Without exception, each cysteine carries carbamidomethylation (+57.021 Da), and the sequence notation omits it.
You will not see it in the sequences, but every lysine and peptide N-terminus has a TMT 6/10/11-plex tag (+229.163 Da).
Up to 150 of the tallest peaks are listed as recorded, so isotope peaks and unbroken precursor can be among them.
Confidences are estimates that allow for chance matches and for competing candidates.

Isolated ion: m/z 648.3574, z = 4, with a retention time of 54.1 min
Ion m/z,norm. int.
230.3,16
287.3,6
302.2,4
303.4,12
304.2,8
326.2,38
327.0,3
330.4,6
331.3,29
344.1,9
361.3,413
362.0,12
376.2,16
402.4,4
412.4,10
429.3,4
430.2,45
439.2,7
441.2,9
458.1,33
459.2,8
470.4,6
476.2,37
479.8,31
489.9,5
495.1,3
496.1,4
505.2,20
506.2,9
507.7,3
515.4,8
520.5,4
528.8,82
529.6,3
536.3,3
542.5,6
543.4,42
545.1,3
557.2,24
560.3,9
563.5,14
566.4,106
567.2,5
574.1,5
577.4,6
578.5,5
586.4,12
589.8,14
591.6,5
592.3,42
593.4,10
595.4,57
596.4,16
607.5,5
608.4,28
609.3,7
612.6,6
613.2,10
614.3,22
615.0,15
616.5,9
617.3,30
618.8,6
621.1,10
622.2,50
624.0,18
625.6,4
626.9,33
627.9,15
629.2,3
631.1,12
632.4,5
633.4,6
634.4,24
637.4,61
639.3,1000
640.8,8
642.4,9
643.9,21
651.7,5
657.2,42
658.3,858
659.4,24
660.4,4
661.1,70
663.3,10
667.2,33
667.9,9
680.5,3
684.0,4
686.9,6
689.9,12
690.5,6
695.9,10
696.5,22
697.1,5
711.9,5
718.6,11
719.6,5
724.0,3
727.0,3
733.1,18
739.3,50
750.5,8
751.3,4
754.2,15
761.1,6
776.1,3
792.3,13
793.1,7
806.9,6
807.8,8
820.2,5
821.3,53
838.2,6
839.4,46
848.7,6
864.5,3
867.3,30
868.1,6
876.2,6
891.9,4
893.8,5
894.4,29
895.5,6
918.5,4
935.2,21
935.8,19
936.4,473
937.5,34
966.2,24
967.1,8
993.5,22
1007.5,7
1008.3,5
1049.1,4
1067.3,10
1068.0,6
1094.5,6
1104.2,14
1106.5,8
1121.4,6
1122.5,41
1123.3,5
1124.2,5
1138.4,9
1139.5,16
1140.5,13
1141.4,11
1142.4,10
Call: ATGPKPDSSHFISGSASEK (probable, 90%)
PTMs: only the fixed ones | Chemical formula: C105[13C]12H187N26[15N]3O36 | Monoisotopic mass: 2589.4007 Da | Precursor error: -0.1 ppm | Matched intensity: 6% | Cleavages seen: 4 of 18 | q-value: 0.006 | Protein's organism: Mus musculus | Observed mass: 2589.400 Da | Residues whose order the peaks leave open: A1-K5, P6-F11, S13-A16, S17-K19
Annotated peaks: 592.3 (y3); 894.4 (y7); 839.4 (y14^2+); 528.8 (b11^3+); 566.4 (b12^3+); 593.4 (y3 M+1); 895.5 (y7 M+1)

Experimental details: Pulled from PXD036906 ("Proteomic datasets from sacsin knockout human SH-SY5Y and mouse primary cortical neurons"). organism=Mus musculus. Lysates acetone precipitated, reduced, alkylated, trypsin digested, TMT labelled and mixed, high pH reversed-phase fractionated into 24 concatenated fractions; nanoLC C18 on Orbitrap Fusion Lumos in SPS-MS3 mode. Protein cleavage by trypsin. Peptides were fragmented with CID. Expect fragment mass errors of up to 0.5 m/z.